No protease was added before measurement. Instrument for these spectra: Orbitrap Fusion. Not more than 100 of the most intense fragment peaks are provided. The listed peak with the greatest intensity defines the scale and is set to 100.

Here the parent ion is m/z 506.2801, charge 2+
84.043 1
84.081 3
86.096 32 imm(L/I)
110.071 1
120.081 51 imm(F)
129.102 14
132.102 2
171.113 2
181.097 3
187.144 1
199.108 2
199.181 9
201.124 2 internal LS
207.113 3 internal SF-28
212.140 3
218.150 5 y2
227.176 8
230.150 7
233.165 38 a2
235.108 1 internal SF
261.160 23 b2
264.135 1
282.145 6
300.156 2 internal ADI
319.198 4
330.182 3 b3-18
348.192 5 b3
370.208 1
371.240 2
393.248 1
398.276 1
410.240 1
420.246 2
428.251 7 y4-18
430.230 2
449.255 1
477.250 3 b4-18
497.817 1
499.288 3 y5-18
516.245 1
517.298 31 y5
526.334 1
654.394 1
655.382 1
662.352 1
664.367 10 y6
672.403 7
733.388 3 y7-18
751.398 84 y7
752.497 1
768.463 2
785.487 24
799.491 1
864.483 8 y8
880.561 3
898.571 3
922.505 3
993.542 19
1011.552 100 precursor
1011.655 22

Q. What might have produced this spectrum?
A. FLSFADILS-[Amidated]
Certainty: near certain, 99%
Probably mixed in: ILLGKVQQL, 2+, precursor 506.33. Ions: y1 at 132.10; b2 at 227.18; y6 at 672.40; y7 at 785.49; b8 at 880.56; y8 at 898.57